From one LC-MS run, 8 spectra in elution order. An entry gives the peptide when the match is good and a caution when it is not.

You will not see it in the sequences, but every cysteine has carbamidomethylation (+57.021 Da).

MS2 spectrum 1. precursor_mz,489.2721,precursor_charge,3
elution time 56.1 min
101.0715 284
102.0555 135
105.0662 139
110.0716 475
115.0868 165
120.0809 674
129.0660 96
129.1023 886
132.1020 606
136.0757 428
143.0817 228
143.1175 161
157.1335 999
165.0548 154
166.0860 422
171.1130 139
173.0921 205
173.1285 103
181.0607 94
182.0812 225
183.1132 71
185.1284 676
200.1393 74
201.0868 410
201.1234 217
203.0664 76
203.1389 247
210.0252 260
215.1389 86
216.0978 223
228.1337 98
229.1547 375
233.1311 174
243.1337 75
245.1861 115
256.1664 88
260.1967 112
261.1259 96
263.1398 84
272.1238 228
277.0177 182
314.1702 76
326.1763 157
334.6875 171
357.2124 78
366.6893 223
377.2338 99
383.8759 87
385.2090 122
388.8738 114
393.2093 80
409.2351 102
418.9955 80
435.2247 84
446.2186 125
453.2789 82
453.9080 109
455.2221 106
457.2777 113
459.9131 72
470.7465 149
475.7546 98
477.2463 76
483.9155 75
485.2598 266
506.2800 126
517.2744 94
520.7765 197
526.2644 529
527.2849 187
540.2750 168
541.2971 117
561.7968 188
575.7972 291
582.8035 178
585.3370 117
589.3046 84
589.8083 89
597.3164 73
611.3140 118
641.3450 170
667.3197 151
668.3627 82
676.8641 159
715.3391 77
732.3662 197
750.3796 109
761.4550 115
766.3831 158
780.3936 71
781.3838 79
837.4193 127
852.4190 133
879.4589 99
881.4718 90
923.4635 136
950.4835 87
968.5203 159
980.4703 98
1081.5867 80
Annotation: 132.1020: y1 +L; 203.1389: y2 +A; 881.4718: y8; 968.5203: y9 +S; 1081.5867: y10 +L; 541.2971: y10++; 641.3450: y12++ +AE; 676.8641: y13++ +A; 185.1284: b2 +LA; 256.1664: b3 +A; 385.2090: b4 +E; 357.2124: b7++ +LSK; 582.8035: b11++; 475.7546: y9-H2O++; 597.3164: y11-NH3++; 157.1335: a2; 272.1238: internal AAE; 314.1702: internal AEL; 101.0715: immonium Q; 102.0555: immonium E; 110.0716: immonium H
Putative IDs:
1) LAAELSKEGHQVAL (confidence 0.75)
2) AAELSKEGHQVALL (confidence 0.25)

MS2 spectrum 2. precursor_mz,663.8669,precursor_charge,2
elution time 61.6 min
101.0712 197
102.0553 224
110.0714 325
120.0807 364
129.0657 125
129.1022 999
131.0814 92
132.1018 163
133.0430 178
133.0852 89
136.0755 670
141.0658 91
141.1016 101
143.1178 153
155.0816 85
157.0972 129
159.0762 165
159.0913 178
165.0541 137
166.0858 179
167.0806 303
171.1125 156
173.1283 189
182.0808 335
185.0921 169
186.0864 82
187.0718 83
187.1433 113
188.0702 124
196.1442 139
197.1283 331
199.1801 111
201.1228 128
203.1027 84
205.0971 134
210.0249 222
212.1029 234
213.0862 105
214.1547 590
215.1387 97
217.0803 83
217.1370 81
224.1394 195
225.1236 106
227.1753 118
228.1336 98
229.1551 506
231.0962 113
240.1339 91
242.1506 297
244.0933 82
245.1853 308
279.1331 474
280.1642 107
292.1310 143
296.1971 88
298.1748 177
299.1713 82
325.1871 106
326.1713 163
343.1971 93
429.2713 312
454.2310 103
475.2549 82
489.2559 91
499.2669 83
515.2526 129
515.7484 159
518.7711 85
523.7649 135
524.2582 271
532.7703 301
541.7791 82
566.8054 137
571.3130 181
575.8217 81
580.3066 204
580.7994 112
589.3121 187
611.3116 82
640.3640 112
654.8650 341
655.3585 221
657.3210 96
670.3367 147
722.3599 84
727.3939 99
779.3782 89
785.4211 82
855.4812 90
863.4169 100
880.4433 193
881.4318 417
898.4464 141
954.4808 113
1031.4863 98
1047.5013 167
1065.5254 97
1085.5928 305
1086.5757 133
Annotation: 132.1018: y1 +L; 245.1853: y2 +L; 429.2713: y4 +PS; 640.3640: y6 +PN; 727.3939: y7 +S; 855.4812: y8 +K; 1085.5928: y10 +TE; 242.1506: b2 +QL; 343.1971: b3 +T; 898.4464: b8; 541.7791: b10++ +PS; 227.1753: y2-H2O; 224.1394: b2-H2O; 225.1236: b2-NH3; 325.1871: b3-H2O; 326.1713: b3-NH3; 454.2310: b4-H2O; 670.3367: b6-NH3; 880.4433: b8-H2O; 881.4318: b8-NH3; 489.2559: b9-H2O++; 1065.5254: b10-NH3; 532.7703: b10-H2O++; 589.3121: b11-H2O++; 101.0712: a1; 214.1547: a2; 654.8650: parent-H2O++; 655.3585: parent-NH3++; 280.1642: internal PSL-H2O; 298.1748: internal PSL; 102.0553: immonium E
Putative IDs:
1) QLTEKSPNPSLL (confidence 0.99)
PTMs: none | Order not fixed by the main ion series: Q1-L2, P7-N8, P9-S10

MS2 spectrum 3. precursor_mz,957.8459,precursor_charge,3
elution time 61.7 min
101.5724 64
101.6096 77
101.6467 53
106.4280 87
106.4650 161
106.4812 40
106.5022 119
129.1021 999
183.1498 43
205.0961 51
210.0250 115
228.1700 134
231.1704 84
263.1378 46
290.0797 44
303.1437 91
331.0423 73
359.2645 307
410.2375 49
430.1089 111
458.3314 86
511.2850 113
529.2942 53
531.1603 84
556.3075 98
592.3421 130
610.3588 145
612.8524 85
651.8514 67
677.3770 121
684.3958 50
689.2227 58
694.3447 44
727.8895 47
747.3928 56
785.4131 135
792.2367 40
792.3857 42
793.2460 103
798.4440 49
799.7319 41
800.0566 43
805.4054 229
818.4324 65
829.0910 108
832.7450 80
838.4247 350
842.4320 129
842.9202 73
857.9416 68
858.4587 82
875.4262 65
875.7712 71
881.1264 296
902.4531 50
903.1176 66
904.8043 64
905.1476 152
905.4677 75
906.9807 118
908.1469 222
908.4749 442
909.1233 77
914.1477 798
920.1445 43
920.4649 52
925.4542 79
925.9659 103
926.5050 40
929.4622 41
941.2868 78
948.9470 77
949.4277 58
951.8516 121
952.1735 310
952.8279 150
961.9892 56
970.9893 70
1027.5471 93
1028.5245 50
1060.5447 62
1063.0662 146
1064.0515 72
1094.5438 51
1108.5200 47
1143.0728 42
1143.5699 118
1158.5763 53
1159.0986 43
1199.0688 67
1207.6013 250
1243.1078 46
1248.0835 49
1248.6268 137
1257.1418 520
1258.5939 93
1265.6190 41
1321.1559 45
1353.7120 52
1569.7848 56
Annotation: 231.1704: y2 +VL; 359.2645: y3 +K; 458.3314: y4 +V; 747.3928: y6 +CE; 818.4324: y7 +A; 651.8514: y11++; 556.3075: b5; 684.3958: b6 +K; 798.4440: b7 +N; 612.8524: b11++; 677.3770: b12++ +E; 727.8895: b13++ +T; 785.4131: b14++ +D; 842.4320: b15++ +N; 970.9893: b17++ +KE; 1027.5471: b18++ +L; 1063.0662: b19++ +A; 1143.0728: b20++ +C; 1207.6013: b21++ +E; 1257.1418: b22++ +V; 1028.5245: y18-H2O++; 410.2375: b4-NH3; 961.9892: b17-H2O++; 1199.0688: b21-NH3++; 1248.6268: b22-NH3++; 951.8516: parent-H2O+++; 952.1735: parent-NH3+++
Putative IDs:
1) KANLEKNKQGLETDNKELACEVKVL (confidence 0.99)
PTMs: only the fixed ones | Order not fixed by the main ion series: K1-E5, K8-L11, K16-E17, V24-L25

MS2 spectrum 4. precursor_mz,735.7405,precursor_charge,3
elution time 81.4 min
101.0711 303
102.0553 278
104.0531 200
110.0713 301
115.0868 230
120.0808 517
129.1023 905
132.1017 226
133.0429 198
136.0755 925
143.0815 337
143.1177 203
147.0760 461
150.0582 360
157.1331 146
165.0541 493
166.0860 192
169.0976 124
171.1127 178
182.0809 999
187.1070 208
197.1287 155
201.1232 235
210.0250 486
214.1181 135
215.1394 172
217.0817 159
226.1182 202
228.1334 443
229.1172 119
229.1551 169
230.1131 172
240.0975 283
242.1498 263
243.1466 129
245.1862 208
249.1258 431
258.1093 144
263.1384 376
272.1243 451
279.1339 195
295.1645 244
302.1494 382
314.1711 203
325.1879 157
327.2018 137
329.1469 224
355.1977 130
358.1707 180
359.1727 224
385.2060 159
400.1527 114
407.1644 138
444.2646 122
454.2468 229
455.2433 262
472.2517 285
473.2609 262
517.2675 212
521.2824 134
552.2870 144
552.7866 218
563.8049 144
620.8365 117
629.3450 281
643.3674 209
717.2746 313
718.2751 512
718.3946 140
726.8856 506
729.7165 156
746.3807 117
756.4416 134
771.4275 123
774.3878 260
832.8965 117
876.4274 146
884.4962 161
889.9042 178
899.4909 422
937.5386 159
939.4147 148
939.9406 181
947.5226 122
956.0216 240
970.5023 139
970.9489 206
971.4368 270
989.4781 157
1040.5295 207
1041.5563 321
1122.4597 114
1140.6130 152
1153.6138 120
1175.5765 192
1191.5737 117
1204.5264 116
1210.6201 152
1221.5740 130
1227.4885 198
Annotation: 182.0809: y1 +Y; 295.1645: y2 +L; 937.5386: y8; 143.0815: b2 +AA; 272.1243: b3 +E; 385.2060: b4 +I; 774.3878: b8; 970.5023: b10 +PV; 1041.5563: b11 +A; 521.2824: b11++; 1140.6130: b12 +V; 899.4909: b18++; 956.0216: b19++ +L; 947.5226: b19-NH3++; 115.0868: a2; 314.1711: internal AEI; 327.2018: internal VNL; 355.1977: internal SPVA; 101.0711: immonium Q; 102.0553: immonium E; 136.0755: immonium Y
Putative IDs:
1) AAEISSKSPVAVQSTKVNLLY (confidence 0.99)
PTMs: none | Order not fixed by the main ion series: S5-S8, P9-V10, S14-N18

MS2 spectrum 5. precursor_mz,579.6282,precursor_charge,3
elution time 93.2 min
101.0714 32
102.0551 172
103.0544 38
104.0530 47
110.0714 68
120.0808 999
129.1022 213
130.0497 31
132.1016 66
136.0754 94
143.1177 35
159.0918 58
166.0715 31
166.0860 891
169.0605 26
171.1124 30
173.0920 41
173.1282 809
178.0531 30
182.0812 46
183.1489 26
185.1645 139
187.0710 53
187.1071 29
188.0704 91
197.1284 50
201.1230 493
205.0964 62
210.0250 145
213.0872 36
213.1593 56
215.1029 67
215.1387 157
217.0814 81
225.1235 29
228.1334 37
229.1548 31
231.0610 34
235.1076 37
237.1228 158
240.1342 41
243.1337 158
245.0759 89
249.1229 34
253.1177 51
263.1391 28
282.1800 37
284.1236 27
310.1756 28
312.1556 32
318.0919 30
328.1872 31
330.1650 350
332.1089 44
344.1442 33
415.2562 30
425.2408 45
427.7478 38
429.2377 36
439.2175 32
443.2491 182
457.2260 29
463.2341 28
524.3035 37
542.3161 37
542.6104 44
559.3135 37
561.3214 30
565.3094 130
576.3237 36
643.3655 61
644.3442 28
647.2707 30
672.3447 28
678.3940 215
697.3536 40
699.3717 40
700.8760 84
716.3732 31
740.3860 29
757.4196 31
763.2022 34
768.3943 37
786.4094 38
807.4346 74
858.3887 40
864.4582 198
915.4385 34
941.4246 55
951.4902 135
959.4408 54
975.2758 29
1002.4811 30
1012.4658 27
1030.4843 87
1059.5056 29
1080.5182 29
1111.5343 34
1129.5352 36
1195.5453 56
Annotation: 166.0860: y1 +F; 237.1228: y2 +A; 565.3094: y5 +RAT; 678.3940: y6 +I; 807.4346: y7 +E; 864.4582: y8 +G; 951.4902: y9 +S; 1080.5182: y10 +E; 1195.5453: y11 +D; 201.1230: b2 +SL; 330.1650: b3 +E; 443.2491: b4 +L; 542.3161: b5 +V; 786.4094: b15++; 312.1556: b3-H2O; 425.2408: b4-H2O; 524.3035: b5-H2O; 173.1282: a2; 415.2562: a4; 169.0605: internal GE-H2O; 173.0920: internal AT; 185.1645: internal LV-CO; 187.0710: internal GE; 187.1071: internal VD-CO; 213.1593: internal LV; 215.1029: internal VD; 215.1387: internal LE-CO; 217.0814: internal ES; 225.1235: internal LE-H2O; 243.1337: internal LE; 245.0759: internal DE; 328.1872: internal LVD; 332.1089: internal DES; 344.1442: internal VDE; 457.2260: internal ELVD; 102.0551: immonium E; 120.0808: immonium F
Putative IDs:
1) SLELVDESGEIRATAF (confidence 0.99)
PTMs: none | Order not fixed by the main ion series: S1-L2, R12-T14

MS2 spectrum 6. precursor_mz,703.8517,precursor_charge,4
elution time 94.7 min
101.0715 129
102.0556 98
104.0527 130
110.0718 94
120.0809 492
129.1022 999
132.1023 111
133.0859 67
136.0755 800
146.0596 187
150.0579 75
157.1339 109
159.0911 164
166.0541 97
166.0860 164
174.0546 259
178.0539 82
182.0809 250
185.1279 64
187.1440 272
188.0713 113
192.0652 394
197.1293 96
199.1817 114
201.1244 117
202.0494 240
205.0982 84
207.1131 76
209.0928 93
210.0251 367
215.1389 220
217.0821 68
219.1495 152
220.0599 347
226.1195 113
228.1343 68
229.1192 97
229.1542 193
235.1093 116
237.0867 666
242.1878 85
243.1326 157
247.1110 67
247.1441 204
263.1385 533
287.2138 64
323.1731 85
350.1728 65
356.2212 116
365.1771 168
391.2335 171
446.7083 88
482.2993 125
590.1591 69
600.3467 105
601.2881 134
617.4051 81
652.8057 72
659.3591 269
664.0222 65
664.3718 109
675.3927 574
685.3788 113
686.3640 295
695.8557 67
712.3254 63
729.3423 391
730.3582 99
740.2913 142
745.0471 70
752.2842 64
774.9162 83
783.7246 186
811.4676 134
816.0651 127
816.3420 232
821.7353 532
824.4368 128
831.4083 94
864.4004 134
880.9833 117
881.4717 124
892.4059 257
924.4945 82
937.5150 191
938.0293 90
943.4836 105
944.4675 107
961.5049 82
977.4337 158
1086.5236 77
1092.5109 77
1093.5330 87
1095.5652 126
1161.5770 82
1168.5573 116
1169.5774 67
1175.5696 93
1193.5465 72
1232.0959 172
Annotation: 166.0860: y1 +F; 263.1385: y2 +P; 391.2335: y3 +K; 617.4051: y5 +LI; 601.2881: b5; 729.3423: b6 +Q; 365.1771: b6++; 892.4059: b7 +Y; 446.7083: b7++; 816.3420: b13++; 977.4337: b16++ +PPQ; 712.3254: b6-NH3; 323.1731: internal PPQ; 101.0715: immonium Q; 102.0556: immonium E; 110.0718: immonium H; 120.0809: immonium F; 136.0755: immonium Y
Putative IDs:
1) NCRVAQYPFEDHNPPQLELIKPF (confidence 0.90)
PTMs: only the fixed ones | Order not fixed by the main ion series: N1-A5, P8-N13, P14-Q16, L17-E18

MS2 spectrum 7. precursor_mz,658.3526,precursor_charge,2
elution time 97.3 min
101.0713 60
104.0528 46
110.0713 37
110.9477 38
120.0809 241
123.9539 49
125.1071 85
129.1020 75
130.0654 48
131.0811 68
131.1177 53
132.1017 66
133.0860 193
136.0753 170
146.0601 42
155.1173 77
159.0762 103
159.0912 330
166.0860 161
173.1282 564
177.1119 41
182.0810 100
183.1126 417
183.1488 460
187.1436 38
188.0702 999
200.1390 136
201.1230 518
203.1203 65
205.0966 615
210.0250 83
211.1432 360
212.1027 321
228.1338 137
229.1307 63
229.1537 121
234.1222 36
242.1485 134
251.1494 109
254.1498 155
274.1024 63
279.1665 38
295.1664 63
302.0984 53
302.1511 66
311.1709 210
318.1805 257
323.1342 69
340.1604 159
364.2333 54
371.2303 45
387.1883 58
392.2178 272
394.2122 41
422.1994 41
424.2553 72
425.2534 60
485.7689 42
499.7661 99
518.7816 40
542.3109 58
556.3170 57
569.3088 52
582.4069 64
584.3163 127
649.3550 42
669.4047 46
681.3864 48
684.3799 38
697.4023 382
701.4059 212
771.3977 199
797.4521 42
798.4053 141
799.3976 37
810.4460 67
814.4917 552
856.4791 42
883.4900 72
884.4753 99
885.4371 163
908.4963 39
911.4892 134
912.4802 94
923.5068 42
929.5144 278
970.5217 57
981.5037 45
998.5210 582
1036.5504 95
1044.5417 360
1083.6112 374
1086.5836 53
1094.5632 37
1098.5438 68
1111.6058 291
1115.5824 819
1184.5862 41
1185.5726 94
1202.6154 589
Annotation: 205.0966: y1 +W; 318.1805: y2 +L; 701.4059: y5 +RIN; 814.4917: y6 +L; 929.5144: y7 +D; 1044.5417: y8 +D; 1115.5824: y9 +A; 1202.6154: y10 +S; 201.1230: b2 +LS; 387.1883: b4 +AD; 771.3977: b7 +DLR; 884.4753: b8 +I; 998.5210: b9 +N; 499.7661: b9++; 1111.6058: b10 +L; 684.3799: y5-NH3; 1098.5438: y9-NH3; 183.1126: b2-H2O; 254.1498: b3-H2O; 981.5037: b9-NH3; 173.1282: a2; 1083.6112: a10; 649.3550: parent-H2O++; 131.0811: internal SA-CO; 159.0762: internal SA; 200.1390: internal IN-CO; 228.1338: internal IN; 274.1024: internal SAD; 302.0984: internal ADD; 159.0912: immonium W
Putative IDs:
1) LSADDLRINLW (confidence 0.99)
PTMs: none | Order not fixed by the main ion series: none

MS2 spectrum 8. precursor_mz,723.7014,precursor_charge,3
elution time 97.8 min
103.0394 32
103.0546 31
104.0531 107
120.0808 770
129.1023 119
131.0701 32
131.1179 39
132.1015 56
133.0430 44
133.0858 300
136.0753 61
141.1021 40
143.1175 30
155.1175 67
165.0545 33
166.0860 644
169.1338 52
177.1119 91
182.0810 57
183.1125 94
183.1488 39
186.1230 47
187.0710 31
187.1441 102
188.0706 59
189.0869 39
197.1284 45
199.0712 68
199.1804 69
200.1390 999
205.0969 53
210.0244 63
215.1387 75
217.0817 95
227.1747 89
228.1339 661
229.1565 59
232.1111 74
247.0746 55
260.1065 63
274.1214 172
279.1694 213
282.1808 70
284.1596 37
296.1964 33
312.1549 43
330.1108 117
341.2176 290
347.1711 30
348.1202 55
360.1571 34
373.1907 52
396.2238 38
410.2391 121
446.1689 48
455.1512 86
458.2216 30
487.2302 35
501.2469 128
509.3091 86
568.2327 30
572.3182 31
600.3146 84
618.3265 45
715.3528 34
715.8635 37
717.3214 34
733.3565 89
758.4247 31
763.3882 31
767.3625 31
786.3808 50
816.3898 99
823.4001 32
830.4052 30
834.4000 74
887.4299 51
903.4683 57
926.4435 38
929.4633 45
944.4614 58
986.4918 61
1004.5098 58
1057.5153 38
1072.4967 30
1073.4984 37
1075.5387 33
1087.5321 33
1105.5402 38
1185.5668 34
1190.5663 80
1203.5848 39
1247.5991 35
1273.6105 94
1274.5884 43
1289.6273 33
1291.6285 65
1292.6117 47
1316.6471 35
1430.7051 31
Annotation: 166.0860: y1 +F; 279.1694: y2 +L; 228.1339: b2 +NI; 341.2176: b3 +L; 501.2469: b4 +C; 600.3146: b5 +V; 786.3808: b7 +GE; 887.4299: b8 +T; 715.8635: b14++; 926.4435: b9-H2O; 200.1390: a2; 572.3182: a5; 186.1230: internal GK; 187.0710: internal GE; 187.1441: internal TL-CO; 189.0869: internal ST; 197.1284: internal TL-H2O; 199.0712: internal DT-H2O; 199.1804: internal IL-CO; 215.1387: internal TL; 217.0817: internal DT; 227.1747: internal IL; 232.1111: internal CV-CO; 247.0746: internal MD; 260.1065: internal CV; 274.1214: internal LC; 330.1108: internal MDT-H2O; 348.1202: internal MDT; 360.1571: internal LMD; 373.1907: internal LCV; 446.1689: internal CVGE; 104.0531: immonium M; 120.0808: immonium F; 133.0430: immonium C(cam)
Putative IDs:
1) NILCVGETGIGKSTLMDTLF (confidence 0.50)
2) NILCVGETGLGKSTLMDTLF (confidence 0.50)

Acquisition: The sample is from Homo sapiens. Proteolysis was carried out with chymotrypsin. The instrument in this experiment was Q Exactive Plus; ions were fragmented by HCD.